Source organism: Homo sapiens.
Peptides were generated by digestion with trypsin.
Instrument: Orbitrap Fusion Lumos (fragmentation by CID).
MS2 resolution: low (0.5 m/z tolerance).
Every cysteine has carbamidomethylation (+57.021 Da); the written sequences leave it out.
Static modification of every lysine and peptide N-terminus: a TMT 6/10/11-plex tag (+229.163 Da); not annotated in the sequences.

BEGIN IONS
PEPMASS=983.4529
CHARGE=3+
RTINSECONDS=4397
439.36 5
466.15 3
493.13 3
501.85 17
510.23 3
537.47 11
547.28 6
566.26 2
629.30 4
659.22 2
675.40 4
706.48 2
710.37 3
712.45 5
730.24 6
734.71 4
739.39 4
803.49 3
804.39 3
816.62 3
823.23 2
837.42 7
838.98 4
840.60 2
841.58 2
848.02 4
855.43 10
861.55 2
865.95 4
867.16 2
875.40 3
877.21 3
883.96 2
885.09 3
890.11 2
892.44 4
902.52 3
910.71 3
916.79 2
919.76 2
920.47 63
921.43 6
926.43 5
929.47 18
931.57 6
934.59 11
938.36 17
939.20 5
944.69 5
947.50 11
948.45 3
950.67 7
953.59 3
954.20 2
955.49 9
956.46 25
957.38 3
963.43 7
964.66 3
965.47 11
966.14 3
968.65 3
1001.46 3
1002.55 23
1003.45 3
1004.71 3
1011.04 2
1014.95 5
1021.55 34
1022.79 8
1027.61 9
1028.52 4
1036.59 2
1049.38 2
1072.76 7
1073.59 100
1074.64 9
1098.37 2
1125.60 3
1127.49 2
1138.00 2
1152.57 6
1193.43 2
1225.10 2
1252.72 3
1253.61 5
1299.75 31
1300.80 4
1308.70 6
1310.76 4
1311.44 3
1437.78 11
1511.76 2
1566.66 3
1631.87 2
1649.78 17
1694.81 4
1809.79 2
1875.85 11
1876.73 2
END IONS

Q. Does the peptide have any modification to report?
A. No.

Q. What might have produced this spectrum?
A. STEQQQAAPEPDPSTMTPQEQQQY
Chance of being right: 99%

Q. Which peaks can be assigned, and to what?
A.
y4+	566.26
y7+	920.47
y8+	1021.55
y9+	1152.57
y10+	1253.61
y12+	1437.78
y14+	1649.78
y16+	1875.85
b3+	547.28
b4+	675.40
b5+	803.49
b6+	931.57
b7+	1002.55
b7++	501.85
b8+	1073.59
b8++	537.47
b10+	1299.75
b12+	1511.76
y7-H2O+	902.52
y16-H2O++	929.47
b16-H2O++	955.49
y7+ 13C	921.43
b8+ 13C	1074.64
b10+ 13C	1300.80
y16+ 13C	1876.73

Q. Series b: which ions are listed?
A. b3, b4, b5, b6, b7, b8, b10 and b12.

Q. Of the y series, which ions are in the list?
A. y4, y7, y8, y9, y10, y12, y14 and y16.

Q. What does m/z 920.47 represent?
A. The m/z 920.47 peak is y7+, meaning the last 7 residues (PQEQQQY), charge 1+.